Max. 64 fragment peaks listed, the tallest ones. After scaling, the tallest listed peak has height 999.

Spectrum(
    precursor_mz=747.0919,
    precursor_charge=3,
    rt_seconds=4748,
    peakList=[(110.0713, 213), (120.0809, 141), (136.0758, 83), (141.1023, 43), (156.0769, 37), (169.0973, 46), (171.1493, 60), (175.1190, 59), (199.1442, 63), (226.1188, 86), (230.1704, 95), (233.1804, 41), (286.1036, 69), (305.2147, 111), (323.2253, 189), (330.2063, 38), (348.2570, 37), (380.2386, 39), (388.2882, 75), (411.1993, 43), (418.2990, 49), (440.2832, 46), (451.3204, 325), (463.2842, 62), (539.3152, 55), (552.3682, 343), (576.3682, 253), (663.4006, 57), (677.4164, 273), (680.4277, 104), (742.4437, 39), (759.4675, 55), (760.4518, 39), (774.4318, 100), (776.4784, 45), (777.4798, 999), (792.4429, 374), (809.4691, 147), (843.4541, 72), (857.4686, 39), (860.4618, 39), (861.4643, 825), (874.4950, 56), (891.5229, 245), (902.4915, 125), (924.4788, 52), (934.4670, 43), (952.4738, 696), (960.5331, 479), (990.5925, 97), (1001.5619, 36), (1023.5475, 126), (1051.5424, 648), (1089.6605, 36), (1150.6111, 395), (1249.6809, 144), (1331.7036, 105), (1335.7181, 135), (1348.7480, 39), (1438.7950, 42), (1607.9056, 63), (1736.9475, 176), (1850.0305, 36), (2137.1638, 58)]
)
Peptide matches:
- [TMTpro]-GTLTDC[Carbamidomethyl]VVVVNPQTK[TMTpro] (99%)
Mods: a TMTpro tag on the N-terminus, carbamidomethylation on C6 and a TMTpro tag on K15
Molecular formula: C85[13C]14H169N21[15N]4O30S
Calculated mass: 2238.2539 Da
Precursor error: -0.0 ppm
Intensity explained: 61%
Bond coverage: 13 of 14
Source protein: Heterogeneous nuclear ribonucleoprotein A0 (Hnrnpa0, A0ABK0LU98)
Protein positions: 31-45
Residues the ladder does not order: G1-T2
Peak assignments: 777.4798 y4+, 952.4738 b6+, 1051.5424 b7+, 1150.6111 b8+, 792.4429 b5+, 552.3682 y2+, 451.3204 y1+, 677.4164 b4+, 576.3682 b3+, 891.5229 y5+, 1249.6809 b9+, 1023.5475 a7+, 305.2147 cleaved tag, 680.4277 y3+, 774.4318 b5-H2O+, 990.5925 y6+, 226.1188 internal-PQ, 199.1442 internal-VV, 463.2842 b2+, 171.1493 internal-VV-CO, 663.4006 y3-NH3+, 874.4950 y5-NH3+, 759.4675 y4-H2O+, 924.4788 a6+, 934.4670 b6-H2O+, 380.2386 y4-H2O++, 760.4518 y4-NH3+, 1348.7480 b10+, 1089.6605 y7+

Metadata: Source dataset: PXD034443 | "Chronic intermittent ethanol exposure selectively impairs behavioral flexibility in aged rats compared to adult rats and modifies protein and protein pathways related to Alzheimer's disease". Sample species: Rattus norvegicus. The sample: material: hippocampus; time: young adult (8 weeks old at start); tmt mix: ethanol gavage and water gavage rats; fraction: 6. Proteins were digested with trypsin. Measurements were performed with Q Exactive HF as the instrument.